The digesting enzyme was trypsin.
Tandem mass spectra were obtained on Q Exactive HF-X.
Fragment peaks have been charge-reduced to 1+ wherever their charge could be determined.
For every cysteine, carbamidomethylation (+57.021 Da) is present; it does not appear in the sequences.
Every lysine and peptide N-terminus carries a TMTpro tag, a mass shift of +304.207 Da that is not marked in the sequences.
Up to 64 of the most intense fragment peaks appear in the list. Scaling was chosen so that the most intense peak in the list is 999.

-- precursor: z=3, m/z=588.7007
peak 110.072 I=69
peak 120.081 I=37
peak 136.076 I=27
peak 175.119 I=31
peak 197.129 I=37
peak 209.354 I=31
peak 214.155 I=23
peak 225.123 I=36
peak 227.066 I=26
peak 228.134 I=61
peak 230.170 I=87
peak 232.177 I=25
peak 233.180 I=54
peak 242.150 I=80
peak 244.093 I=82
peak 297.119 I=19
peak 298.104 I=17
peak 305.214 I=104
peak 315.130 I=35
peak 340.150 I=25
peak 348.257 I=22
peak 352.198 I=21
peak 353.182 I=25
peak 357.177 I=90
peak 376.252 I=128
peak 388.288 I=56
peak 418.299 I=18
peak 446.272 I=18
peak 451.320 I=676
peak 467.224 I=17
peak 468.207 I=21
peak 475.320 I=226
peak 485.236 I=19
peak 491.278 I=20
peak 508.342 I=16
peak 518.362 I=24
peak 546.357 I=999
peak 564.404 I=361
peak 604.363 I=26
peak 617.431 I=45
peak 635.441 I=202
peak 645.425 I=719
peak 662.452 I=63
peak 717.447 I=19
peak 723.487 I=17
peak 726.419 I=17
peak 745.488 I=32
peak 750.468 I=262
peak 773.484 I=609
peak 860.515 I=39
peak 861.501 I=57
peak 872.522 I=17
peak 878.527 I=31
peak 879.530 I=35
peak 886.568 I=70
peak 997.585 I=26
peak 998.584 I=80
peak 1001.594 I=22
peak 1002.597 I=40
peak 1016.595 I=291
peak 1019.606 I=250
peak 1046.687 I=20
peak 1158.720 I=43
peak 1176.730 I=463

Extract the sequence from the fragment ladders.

The uncharged mass of the precursor at m/z 588.7007 (3+) is 1763.080 Da.

The y series is read from the C-terminus and starts from water plus a proton (19.018):
y1 451.320: +432.302 = K(+304.21)
y2 564.404: +113.084 = L/I
y3 635.441: +71.037 = A
y4 750.468: +115.027 = D
y5 878.527: +128.059 = Q
From the end of the y ladder to the whole peptide (MH+): 885.56 = a gap of unknown composition

b ladder from the N-terminus, baseline proton = 1.007:
b1 376.252: +375.245 = A with the terminal +304.21
b2 475.320: +99.068 = V
b3 546.357: +71.037 = A
b4 645.425: +99.068 = V
b5 773.484: +128.059 = Q
b6 886.568: +113.084 = L/I

AVAVQLQDALK is the matched peptide, and its calculated mass is 1763.080 Da. The masses do not tell L from I, so that choice is not read from the ladders.

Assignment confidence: secure, 99%
Fragment assignments: internal QL-CO (214.155) | internal VQ (228.134) | internal QL (242.150) | internal QD (244.093) | cleaved tag (305.214) | internal QDA (315.130) | a1 (348.257) | internal LQD (357.177) | b1 (376.252) | y1 (451.320) | b2 (475.320) | internal QLQD (485.236) | a3 (518.362) | b3 (546.357) | y2 (564.404) | y3-H2O (617.431) | y3 (635.441) | b4 (645.425) | a5 (745.488) | y4 (750.468) | b5 (773.484) | y5-H2O (860.515) | y5-NH3 (861.501) | y5 (878.527) | b6 (886.568)